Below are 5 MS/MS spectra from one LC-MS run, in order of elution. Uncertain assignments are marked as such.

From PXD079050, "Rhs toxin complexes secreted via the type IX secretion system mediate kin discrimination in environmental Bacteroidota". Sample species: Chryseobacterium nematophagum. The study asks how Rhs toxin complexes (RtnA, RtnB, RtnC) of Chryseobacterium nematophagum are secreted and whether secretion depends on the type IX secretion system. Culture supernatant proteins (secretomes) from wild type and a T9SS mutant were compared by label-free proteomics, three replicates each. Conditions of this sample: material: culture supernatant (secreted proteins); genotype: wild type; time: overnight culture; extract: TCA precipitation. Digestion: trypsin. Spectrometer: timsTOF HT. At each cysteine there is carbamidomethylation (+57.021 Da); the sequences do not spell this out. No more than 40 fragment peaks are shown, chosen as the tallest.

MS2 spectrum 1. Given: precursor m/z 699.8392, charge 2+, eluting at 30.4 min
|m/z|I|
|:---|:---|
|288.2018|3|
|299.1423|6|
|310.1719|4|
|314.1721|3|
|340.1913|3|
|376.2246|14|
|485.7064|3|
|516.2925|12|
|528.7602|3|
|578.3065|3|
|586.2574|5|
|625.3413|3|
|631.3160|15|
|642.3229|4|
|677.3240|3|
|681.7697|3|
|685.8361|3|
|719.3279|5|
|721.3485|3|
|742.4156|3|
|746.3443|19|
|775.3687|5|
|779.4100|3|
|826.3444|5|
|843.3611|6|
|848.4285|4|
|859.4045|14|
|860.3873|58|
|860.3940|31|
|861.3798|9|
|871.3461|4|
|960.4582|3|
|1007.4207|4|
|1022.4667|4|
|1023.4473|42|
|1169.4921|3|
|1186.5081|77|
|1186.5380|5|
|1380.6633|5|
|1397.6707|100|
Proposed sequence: LVYYNDN[+0.9840]NNLR, 95%
PTMs: deamidation on N7 | Theoretical neutral mass: 1397.6575 Da | Error: +4.5 ppm | Intensity explained: 50%
Annotation:
1186.5081: y9
860.3873: y7
1023.4473: y8
746.3443: y6
631.3160: y5
376.2246: b3
516.2925: y4
843.3611: y7-NH3
1169.4921: y9-NH3
288.2018: y2

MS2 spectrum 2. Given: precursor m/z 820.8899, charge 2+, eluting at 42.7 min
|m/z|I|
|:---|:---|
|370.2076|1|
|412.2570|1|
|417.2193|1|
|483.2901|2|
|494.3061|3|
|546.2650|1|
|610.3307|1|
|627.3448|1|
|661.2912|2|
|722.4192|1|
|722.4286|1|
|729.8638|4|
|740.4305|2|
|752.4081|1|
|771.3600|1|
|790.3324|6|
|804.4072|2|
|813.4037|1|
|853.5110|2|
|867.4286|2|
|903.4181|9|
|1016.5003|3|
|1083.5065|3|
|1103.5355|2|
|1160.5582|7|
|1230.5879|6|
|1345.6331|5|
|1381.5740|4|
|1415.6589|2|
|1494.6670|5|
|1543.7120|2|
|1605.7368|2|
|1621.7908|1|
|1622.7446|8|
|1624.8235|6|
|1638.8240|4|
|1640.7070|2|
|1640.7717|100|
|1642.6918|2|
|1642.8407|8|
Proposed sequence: PQGQFTDDSGNPHIK, 90%
PTMs: none | Theoretical neutral mass: 1639.7590 Da | Error: +3.8 ppm | Intensity explained: 59% | Source protein: DUF4843 domain-containing protein (D1632_03605, A0A3M7LHJ0)
Annotation:
1640.7717: p
1230.5879: y11
1494.6670: b14
1381.5740: b13
494.3061: y4
1083.5065: y10
867.4286: y8
1415.6589: y13
1543.7120: y14
752.4081: y7

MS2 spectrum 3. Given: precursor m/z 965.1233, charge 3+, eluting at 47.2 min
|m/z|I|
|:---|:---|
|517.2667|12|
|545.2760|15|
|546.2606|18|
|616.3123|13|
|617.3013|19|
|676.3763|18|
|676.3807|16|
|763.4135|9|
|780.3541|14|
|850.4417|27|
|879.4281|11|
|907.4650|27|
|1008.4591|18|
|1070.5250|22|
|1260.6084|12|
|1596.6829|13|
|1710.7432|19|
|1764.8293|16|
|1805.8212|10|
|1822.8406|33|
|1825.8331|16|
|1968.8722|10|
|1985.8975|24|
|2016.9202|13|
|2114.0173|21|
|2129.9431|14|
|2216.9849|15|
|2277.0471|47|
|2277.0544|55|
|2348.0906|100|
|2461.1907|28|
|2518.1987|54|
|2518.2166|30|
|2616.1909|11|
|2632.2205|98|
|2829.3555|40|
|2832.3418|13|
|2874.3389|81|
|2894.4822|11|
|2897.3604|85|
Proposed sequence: M[+15.9949]LN[+0.9840]GLAYVSYHTNDNLYGSSPYGALR, 90%
PTMs: oxidation on M1 and deamidation on N3 | Theoretical neutral mass: 2892.3389 Da | Error: +3.2 ppm | Intensity explained: 45%
Annotation:
2348.0906: y21
2277.0544: y20
2518.1987: y23
2461.1907: y22
850.4417: y8
907.4650: y9
1070.5250: y10
2114.0173: y19
617.3013: b6
1710.7432: b15
546.2606: b5
676.3763: y6
1764.8293: y16
780.3541: b7
1596.6829: b14
2616.1909: y24-NH3
879.4281: b8
1805.8212: b16-H2O
1968.8722: b17-H2O
763.4135: y7

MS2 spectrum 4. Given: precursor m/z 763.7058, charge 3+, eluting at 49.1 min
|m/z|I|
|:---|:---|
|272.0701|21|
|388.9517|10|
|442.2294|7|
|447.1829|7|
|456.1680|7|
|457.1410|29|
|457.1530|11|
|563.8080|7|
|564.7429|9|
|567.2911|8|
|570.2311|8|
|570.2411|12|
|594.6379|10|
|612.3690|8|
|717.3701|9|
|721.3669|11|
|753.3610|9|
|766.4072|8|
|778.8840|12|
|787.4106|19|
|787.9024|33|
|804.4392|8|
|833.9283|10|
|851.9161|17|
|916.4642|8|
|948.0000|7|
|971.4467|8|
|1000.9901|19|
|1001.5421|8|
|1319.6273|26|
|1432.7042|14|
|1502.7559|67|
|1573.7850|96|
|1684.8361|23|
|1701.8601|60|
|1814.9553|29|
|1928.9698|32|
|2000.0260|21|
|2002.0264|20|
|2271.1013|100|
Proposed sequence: QCANLQAAIADAEQ[+0.9840]RGEMALK, 85%
PTMs: deamidation on Q14 | Theoretical neutral mass: 2288.0889 Da | Error: +2.9 ppm | Intensity explained: 28%
Annotation:
787.9024: y15++
1319.6273: y12
1684.8361: y16-H2O
272.0701: b2-NH3
1000.9901: y19++
787.4106: y7-NH3
851.9161: y16++
1432.7042: y13
778.8840: y15-H2O++
457.1530: b4-NH3
804.4392: y7
916.4642: y8-NH3
570.2311: b5-NH3
567.2911: y10++
456.1680: b4-H2O

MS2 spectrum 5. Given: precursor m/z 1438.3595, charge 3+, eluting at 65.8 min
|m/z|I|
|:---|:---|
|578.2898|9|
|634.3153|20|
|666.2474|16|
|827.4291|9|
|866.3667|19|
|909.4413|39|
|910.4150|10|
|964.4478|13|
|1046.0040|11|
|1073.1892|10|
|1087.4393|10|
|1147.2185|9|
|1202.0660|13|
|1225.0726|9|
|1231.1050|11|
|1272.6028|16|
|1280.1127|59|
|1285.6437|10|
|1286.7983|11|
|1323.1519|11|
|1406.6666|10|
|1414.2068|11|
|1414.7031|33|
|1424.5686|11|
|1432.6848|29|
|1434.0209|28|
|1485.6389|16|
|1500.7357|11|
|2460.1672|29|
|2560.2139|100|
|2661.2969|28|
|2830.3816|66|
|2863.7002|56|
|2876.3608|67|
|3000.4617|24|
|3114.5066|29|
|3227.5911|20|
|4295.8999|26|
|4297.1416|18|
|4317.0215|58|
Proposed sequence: MDFSNASLGYLNATPAVTGPVDLN[+0.9840]FTNTNYTIFQGTNNTK, 30% / MDFSNASLGYLNATPAVTGPVDLNFTNTN[+0.9840]YTIFQGTNNTK, 30% / MDFSNASLGYLNATPAVTGPVDLNFTN[+0.9840]TNYTIFQGTNNTK, 25%
Too few site-determining ions to place the modification firmly.
Annotation, assuming the first:
909.4413: y8
1414.7031: y26++
1432.6848: p-NH3+++
3114.5066: y29
2460.1672: y22
3000.4617: y28
3227.5911: y30
634.3153: y6
866.3667: b8
1272.6028: y23-NH3++
666.2474: b6
1202.0660: y21++
1500.7357: y28++